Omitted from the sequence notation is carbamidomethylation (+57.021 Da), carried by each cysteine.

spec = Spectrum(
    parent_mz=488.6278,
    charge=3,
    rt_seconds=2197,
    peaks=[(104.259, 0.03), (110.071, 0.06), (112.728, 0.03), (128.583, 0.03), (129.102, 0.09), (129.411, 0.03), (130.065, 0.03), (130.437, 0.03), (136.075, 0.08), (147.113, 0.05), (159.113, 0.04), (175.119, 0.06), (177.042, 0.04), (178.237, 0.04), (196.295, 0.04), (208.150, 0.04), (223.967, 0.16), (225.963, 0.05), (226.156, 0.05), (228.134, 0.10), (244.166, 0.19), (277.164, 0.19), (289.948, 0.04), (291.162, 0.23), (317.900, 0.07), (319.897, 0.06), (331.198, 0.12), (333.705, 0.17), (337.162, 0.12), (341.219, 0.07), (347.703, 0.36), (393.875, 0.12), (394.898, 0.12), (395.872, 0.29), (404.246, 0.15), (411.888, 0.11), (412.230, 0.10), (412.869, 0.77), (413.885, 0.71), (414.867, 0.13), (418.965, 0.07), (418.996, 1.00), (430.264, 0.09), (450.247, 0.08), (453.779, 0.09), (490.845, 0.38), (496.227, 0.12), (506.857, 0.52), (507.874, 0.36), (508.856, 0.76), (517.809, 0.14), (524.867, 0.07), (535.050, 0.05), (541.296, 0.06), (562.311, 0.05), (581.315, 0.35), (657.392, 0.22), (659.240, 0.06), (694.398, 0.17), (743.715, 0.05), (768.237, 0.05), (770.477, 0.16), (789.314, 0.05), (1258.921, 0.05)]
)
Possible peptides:
* TSRVHLIVQVSPK (confidence 99%)
Mods: none; Precursor mass error: -0.3 ppm; Explained intensity: 26%; Bond coverage: 8 of 12; Source protein: Neurotrimin (NTM, Q9P121); Location: 125-137; Protein's organism: Homo sapiens; Residues the ladder does not order: T1-H5
Fragment annotation: {"147.113": "y1", "244.166": "y2", "331.198": "y3", "430.264": "y4", "657.392": "y6", "770.477": "y7", "581.315": "b5", "291.162": "b5^2+", "694.398": "b6", "347.703": "b6^2+", "404.246": "b7^2+", "453.779": "b8^2+", "517.809": "b9^2+", "129.102": "y1-18", "226.156": "y2-18", "541.296": "y5-17", "341.219": "int IVQ", "110.071": "imm H"}

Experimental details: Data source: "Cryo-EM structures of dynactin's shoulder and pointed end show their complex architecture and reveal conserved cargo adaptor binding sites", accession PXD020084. Organism(s): Homo sapiens. Structural study of the dynactin complex combining cryo-EM with crosslinking mass spectrometry to build models of the shoulder and pointed end. Purified dynactin was crosslinked with BS3, digested, and crosslinked peptides were enriched by strong cation exchange and size exclusion chromatography fractionation before LC-MS/MS; crosslinks support subunit assignment. Sample details: run type: fraction series; material: purified dynactin complex from brain; treatment: BS3 crosslinking; dose: 1.5 mM BS3; time: 2 hours crosslinking at 4 °C; extract: strong cation exchange crosslink enrichment; fraction: SCX fractions 22-23. Proteins were cut into peptides with trypsin. Instrument used: Orbitrap Fusion Lumos.